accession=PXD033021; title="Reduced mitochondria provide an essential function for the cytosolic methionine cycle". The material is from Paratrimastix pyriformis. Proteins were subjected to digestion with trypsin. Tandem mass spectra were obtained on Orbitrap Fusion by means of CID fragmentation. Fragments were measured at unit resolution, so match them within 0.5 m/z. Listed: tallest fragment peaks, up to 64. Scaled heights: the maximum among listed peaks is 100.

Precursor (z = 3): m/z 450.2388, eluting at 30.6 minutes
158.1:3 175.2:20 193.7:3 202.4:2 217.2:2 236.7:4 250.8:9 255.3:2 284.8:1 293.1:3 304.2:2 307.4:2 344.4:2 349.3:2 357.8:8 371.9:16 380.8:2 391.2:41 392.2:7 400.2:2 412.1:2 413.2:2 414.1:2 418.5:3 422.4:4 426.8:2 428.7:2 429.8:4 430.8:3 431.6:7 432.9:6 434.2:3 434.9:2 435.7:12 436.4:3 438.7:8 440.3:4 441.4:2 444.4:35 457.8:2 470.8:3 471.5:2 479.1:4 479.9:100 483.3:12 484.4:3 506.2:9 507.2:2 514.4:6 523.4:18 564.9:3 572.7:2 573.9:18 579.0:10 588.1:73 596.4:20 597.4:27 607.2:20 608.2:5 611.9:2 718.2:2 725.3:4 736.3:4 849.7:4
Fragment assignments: y1-NH3 at 158.1, y1 at 175.2, b1^2 at 193.7, b2^2 at 250.8, b4^2 at 371.9, y3 at 391.2, y3 isotope at 392.2, b5^2 at 422.4, precursor-H2O^3 at 444.4, b6^2 at 479.9, b2-NH3 at 483.3, b2-NH3 isotope at 484.4, y4 at 506.2, y4 isotope at 507.2, b7^2 at 523.4, b8-H2O^2 at 579.0, b8^2 at 588.1, b3-NH3 at 596.4, y5 at 607.2, y5 isotope at 608.2, y6 at 736.3
Candidate: [TMT6plex]-RNLETDSER, probability 0.99
Modifications: a TMT 6/10/11-plex tag on the N-terminus
Molecular formula: C51[13C]4H94N17[15N]O21
Monoisotopic mass: 1347.6945 Da
Bonds covered: 8 of 8
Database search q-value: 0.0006
Source protein: Importin subunit beta-1 (PAPYR_1451, A0ABQ8USY4)
Precursor neutral mass: 1347.695 Da